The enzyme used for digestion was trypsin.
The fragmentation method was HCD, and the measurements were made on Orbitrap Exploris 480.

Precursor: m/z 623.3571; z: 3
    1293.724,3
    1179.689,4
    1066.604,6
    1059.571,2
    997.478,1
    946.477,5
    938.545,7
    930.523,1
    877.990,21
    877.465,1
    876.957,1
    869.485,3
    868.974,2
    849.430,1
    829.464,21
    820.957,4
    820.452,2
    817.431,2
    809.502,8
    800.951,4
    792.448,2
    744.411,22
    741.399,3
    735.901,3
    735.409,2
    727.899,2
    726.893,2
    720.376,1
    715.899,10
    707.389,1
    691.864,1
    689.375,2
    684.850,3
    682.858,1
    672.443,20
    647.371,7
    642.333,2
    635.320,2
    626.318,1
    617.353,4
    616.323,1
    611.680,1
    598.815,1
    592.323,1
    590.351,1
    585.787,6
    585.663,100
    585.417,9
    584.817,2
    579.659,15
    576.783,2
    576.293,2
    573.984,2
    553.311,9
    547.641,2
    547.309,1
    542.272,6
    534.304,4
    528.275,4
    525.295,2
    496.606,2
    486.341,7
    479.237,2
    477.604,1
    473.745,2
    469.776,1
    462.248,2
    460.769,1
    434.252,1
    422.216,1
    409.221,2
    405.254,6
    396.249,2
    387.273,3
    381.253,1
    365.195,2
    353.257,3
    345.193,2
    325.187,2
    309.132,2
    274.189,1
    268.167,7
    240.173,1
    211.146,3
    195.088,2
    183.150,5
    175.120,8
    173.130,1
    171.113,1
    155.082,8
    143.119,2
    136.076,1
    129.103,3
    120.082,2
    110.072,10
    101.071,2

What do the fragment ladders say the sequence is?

The neutral mass of the precursor (m/z 623.3571, 3+) is 1867.049 Da.

From the C-terminus, the y series, with water plus one proton (19.018) as its origin:
y1 175.120: +156.102 = R
y2 274.189: +99.069 = V
y3 387.273: +113.084 = L/I
y4 486.341: +99.068 = V
y6 672.443: +186.102 = perhaps S + V (order unknown)
y7 809.502: +137.059 = H
y8 938.545: +129.043 = E
y9 1066.604: +128.059 = Q
y10 1179.689: +113.085 = L/I
y11 1293.724: +114.035 = N
What is left from the last y ion to MH+: 574.33 = a gap (residues unknown)

b series, N-terminal end first, starting from the mass of a proton (1.007):
b2 211.146: +210.139 = perhaps L/I + P (order unknown)
b3 268.167: +57.021 = G
b4 381.253: +113.086 = L/I
b? 689.375: +308.122 = a gap (residues unknown)
b? 930.523: +241.148 = perhaps L/I + Q (order unknown)
b? 1059.571: +129.048 = E

b 381.253 plus y 1293.724 differs from the neutral mass plus two protons by 194.09 = perhaps G + H, or P + P (order unknown)

These steps get as far as [210.139]GL[194.09]NLQEH[186.102]VLVR, leaving the gaps open. Mass does not tell L from I, so L stands for either.

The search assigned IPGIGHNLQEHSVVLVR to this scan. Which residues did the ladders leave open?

Gap 210.139 -> IP (210.137)
Gap 194.09 -> GH (194.080)
Gap 186.102 -> SV (186.100)
Peptide mass: 1867.043 Da (calculated).

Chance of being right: 0.99
Fragment ions: 101.071 is imm. Q | 110.072 is imm. H | 143.119 is internal-GI-CO | 155.082 is internal-PG | 171.113 is internal-GI | 175.120 is y1 | 183.150 is a2 | 195.088 is internal-GH | 211.146 is b2 | 240.173 is a3 | 268.167 is b3 | 274.189 is y2 | 309.132 is internal-GHN | 325.187 is internal-PGIG | 345.193 is b7^2 | 353.257 is a4 | 365.195 is internal-HNL | 381.253 is b4 | 387.273 is y3 | 396.249 is y7-H2O^2 | 405.254 is y7^2 | 422.216 is internal-IGHN | 460.769 is y8-H2O^2 | 462.248 is internal-PGIGH | 469.776 is y8^2 | 486.341 is y4 | 525.295 is y9-NH3^2 | 534.304 is y14^3 | 553.311 is y15^3 | 576.293 is internal-PGIGHN | 585.663 is y16^3 | 590.351 is y10^2 | 598.815 is b11^2 | 617.353 is precursor-H2O^3 | 642.333 is b12^2 | 647.371 is y11^2 | 672.443 is y6 | 682.858 is b13-H2O^2 | 689.375 is b7 | 691.864 is b13^2 | 707.389 is y12-NH3^2 | 715.899 is y12^2 | 735.409 is y13-H2O^2 | 735.901 is y13-NH3^2 | 741.399 is b14^2 | 744.411 is y13^2 | 800.951 is y14^2 | 809.502 is y7 | 820.452 is y15-H2O^2 | 820.957 is y15-NH3^2 | 829.464 is y15^2 | 869.485 is y16-NH3^2 | 877.990 is y16^2 | 930.523 is b9 | 938.545 is y8 | 1059.571 is b10 | 1066.604 is y9 | 1179.689 is y10 | 1293.724 is y11